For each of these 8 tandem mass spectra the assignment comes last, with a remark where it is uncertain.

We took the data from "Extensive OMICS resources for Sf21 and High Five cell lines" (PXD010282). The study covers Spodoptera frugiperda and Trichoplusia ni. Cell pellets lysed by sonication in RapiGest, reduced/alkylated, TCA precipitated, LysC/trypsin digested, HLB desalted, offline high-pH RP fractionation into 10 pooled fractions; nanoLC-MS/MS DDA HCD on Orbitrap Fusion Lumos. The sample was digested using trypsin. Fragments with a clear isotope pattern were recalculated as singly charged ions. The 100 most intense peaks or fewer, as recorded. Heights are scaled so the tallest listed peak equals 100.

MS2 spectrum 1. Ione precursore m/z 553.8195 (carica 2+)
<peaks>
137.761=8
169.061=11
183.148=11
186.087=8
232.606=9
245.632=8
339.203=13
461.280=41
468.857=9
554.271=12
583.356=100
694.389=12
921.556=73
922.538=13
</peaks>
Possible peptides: {"GQPLQPPGGKK": 0.60}
Ions assigned:
  583.356 y6
  921.556 y9
  461.280 y9++
  186.087 b2
  694.389 y7-NH3
  169.061 b2-NH3
  339.203 internal QPL

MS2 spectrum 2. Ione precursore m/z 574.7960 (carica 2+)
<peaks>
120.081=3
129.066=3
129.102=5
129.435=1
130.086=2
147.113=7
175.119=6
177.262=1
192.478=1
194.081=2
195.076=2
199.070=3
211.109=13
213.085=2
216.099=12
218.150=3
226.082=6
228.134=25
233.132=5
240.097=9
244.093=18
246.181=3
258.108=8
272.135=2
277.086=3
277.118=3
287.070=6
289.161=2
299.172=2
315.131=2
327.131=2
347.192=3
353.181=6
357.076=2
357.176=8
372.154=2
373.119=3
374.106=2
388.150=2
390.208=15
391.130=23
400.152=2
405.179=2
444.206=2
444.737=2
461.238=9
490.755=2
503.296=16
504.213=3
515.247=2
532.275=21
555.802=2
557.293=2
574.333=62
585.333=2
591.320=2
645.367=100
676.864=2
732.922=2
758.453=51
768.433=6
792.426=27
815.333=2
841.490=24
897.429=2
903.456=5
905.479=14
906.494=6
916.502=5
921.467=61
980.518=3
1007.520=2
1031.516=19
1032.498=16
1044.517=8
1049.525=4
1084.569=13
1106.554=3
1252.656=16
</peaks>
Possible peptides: not identified

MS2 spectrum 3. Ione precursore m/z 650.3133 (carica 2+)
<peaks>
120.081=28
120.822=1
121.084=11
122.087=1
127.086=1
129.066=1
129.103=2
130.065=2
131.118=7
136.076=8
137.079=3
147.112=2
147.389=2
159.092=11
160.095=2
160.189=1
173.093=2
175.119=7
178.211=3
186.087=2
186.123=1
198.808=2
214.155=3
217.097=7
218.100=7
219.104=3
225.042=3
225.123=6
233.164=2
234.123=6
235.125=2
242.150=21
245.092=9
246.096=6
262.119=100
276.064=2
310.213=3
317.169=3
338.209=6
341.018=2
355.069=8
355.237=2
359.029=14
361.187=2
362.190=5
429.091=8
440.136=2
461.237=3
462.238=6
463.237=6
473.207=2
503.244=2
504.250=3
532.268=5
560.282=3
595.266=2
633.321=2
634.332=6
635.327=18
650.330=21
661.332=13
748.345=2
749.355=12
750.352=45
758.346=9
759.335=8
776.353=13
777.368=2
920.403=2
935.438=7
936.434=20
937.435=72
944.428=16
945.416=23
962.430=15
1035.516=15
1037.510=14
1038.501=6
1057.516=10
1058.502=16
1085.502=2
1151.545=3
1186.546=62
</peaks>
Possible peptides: unknown

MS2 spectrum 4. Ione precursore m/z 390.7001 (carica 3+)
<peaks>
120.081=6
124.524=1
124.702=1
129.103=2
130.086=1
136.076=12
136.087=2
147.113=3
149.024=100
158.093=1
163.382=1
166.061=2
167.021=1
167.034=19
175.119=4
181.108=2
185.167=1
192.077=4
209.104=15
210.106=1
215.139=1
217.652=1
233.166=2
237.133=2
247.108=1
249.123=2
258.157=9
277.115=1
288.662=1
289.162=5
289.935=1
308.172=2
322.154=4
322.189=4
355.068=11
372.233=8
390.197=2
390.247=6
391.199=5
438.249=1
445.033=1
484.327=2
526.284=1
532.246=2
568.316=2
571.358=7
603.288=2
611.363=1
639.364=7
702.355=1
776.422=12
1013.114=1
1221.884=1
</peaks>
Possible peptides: unidentified

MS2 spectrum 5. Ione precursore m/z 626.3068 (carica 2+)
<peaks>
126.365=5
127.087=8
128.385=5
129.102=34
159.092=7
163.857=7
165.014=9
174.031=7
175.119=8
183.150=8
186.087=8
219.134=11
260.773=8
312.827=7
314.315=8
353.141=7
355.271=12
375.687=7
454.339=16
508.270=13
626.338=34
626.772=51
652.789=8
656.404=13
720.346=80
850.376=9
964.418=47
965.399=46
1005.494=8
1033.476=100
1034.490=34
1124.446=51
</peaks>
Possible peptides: no peptide assigned

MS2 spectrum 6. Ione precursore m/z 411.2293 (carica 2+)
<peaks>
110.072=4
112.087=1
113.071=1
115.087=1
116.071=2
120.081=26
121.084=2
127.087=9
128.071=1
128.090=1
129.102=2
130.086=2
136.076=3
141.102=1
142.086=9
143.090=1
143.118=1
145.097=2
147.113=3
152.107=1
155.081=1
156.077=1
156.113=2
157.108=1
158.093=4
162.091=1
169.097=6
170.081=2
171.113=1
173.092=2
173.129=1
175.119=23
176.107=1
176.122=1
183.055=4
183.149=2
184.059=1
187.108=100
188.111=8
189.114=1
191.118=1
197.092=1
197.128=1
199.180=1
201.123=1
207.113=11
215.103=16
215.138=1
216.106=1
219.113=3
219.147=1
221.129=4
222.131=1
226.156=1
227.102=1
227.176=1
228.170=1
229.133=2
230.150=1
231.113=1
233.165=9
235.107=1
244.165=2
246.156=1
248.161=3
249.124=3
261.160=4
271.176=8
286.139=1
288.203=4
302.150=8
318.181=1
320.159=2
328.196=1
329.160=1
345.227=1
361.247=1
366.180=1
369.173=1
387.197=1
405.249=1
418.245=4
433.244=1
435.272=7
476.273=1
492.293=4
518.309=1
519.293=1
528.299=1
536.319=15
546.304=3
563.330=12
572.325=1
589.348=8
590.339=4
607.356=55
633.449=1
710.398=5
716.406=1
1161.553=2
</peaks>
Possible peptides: {"DVATFLR": 0.80}
Ions assigned:
  175.119 y1
  288.203 y2
  435.272 y3
  536.319 y4
  607.356 y5
  215.103 b2
  286.139 b3
  157.108 y1-H2O
  158.093 y1-NH3
  271.176 y2-NH3
  418.245 y3-NH3
  518.309 y4-H2O
  519.293 y4-NH3
  589.348 y5-H2O
  197.092 b2-H2O
  369.173 b4-H2O
  187.108 a2
  143.118 internal VA-CO
  145.097 internal AT-CO
  155.081 internal AT-H2O
  171.113 internal VA
  173.092 internal AT
  221.129 internal TF-CO
  231.113 internal TF-H2O
  233.165 internal FL-CO
  249.124 internal TF
  261.160 internal FL
  302.150 internal ATF-H2O
  320.159 internal ATF
  433.244 internal ATFL
  112.087 Imm-R-NH3
  120.081 Imm-F
  121.084 Imm-F M+1
  176.122 y1 M+1
  188.111 a2 M+1
  189.114 a2 M+2
  216.106 b2 M+1
  222.131 internal TF-CO M+1

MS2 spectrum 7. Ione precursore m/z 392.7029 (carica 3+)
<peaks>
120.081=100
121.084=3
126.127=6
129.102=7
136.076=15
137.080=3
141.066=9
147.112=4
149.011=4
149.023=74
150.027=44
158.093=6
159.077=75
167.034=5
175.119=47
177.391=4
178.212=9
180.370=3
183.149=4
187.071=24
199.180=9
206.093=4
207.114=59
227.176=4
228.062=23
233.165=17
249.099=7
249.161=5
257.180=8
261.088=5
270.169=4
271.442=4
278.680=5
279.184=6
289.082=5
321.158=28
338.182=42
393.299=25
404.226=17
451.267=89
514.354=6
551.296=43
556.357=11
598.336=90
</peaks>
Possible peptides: no confident match

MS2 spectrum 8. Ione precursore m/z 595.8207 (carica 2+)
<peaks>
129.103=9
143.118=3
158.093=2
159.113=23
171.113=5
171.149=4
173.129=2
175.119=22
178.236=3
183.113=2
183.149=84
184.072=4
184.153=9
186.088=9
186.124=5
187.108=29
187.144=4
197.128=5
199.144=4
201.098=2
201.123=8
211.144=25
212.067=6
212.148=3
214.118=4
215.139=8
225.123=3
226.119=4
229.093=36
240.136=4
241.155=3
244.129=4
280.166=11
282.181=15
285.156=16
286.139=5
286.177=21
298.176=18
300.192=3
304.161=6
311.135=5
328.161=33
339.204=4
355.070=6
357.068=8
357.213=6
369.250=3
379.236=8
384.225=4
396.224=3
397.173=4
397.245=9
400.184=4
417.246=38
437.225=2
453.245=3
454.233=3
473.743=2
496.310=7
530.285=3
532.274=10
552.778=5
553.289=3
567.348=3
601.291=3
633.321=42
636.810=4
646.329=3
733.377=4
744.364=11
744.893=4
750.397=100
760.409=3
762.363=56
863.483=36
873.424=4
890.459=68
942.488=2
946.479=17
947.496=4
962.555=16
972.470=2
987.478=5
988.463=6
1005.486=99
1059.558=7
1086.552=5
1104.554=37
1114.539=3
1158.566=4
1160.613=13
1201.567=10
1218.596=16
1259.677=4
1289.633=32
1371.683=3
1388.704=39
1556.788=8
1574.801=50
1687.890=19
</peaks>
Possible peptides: {"NNVIPLMSFR": 0.65}
Ions assigned:
  175.119 y1
  750.397 y6
  863.483 y7
  962.555 y8
  229.093 b2
  328.161 b3
  158.093 y1-NH3
  733.377 y6-NH3
  1059.558 y9-NH3
  530.285 y9-NH3++
  212.067 b2-NH3
  311.135 b3-NH3
  201.098 a2